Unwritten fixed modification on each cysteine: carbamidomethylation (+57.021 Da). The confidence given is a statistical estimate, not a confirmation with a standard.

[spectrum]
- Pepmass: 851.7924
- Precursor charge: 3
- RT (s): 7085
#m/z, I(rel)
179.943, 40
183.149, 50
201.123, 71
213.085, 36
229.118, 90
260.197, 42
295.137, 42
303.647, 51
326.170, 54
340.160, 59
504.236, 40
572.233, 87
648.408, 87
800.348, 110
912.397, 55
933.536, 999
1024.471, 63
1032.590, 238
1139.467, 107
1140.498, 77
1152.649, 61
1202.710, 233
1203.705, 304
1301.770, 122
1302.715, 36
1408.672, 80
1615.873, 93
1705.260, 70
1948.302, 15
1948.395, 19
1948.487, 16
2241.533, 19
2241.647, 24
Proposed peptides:
1. VEPIDDMPAGNIVGLVGIDQFLLK, probability 0.90
Modified residues: none
Intensity explained: 67%
Backbone bonds with an ion: 9 of 23
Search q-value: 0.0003
Species: Sordaria macrospora
Ions assigned: a2 (201.123) | b2 (229.118) | y2 (260.197) | b3 (326.170) | internal-PAGN (340.160) | internal-PIDDM (572.233) | y5 (648.408) | b7 (800.348) | y8 (933.536) | y11 (1202.710) | y11 iso1 (1203.705) | y12 (1301.770) | b14 (1408.672)

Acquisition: Sample from Sordaria macrospora. Sample conditions: strain: R19027 (wild type); genotype: wild type; genome: PRJNA391581; material: mycelium; time: 7 days; medium: BMM liquid medium; method: trypsin digestion, pH 8. The digestion used trypsin.